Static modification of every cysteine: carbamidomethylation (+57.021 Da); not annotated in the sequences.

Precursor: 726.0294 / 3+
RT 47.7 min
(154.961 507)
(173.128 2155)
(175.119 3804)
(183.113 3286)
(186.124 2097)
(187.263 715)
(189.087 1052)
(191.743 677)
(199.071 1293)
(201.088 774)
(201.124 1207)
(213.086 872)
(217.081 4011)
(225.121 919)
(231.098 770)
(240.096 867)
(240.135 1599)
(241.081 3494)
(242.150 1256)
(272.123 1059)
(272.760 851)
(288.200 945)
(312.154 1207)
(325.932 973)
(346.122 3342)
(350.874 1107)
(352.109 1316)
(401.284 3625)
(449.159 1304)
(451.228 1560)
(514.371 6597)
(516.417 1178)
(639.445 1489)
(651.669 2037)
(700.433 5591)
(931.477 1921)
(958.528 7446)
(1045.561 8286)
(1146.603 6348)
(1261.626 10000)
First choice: ISEEEAAGKDTSGSNGELLLR [secure]
Order not shown by the fragments: I1-S2, E3-K9, G13-N15, G16-E17
Peak assignments:
  173.128 a2+
  175.119 y1+
  183.113 b2-H2O+
  186.124 GK internal
  189.087 TS internal
  199.071 SE-H2O internal
  201.088 EA internal
  201.124 b2+
  217.081 SE internal
  272.123 EAA internal
  288.200 y2+
  312.154 b3-H2O+
  346.122 SEE internal
  401.284 y3+
  514.371 y4+
  700.433 y6+
  958.528 y9+
  1045.561 y10+
  1146.603 y11+
  1261.626 y12+

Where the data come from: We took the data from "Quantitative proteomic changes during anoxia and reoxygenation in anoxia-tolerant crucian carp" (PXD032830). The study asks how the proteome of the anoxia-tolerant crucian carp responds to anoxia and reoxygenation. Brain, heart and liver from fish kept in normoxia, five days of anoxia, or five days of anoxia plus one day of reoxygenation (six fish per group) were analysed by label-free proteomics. Conditions of this sample: organism: Carassius carassius. Digestion of the proteins employed trypsin. Spectra were acquired on Q Exactive.